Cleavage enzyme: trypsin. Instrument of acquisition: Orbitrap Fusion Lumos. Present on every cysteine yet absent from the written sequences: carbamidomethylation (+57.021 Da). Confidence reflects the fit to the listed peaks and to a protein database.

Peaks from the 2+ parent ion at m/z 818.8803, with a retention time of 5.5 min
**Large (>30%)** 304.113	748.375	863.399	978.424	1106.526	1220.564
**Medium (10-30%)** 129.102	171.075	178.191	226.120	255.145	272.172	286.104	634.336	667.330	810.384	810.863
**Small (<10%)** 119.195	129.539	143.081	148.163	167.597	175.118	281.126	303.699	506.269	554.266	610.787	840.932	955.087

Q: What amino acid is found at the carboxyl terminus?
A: R, that is, arginine.

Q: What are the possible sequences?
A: STDLNKDDNQSFPR
ID confidence: 0.99

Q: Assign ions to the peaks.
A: 171.08 (b2-H2O), 175.12 (y1), 255.15 (y2-NH3), 272.17 (y2), 286.10 (b3-H2O), 304.11 (b3), 506.27 (y4), 610.79 (y10^2), 634.34 (y5), 667.33 (y11^2), 748.38 (y6), 863.40 (y7), 978.42 (y8), 1106.53 (y9), 1220.56 (y10)

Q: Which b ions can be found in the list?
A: b3.

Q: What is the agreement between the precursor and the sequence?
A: A theoretical m/z of 818.8817 puts the error at -1.7 ppm.

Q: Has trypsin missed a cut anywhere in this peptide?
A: Yes; the enzyme missed 1, after K6.

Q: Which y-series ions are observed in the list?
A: y1, y2, y4, y5, y6, y7, y8, y9, y10 and y11.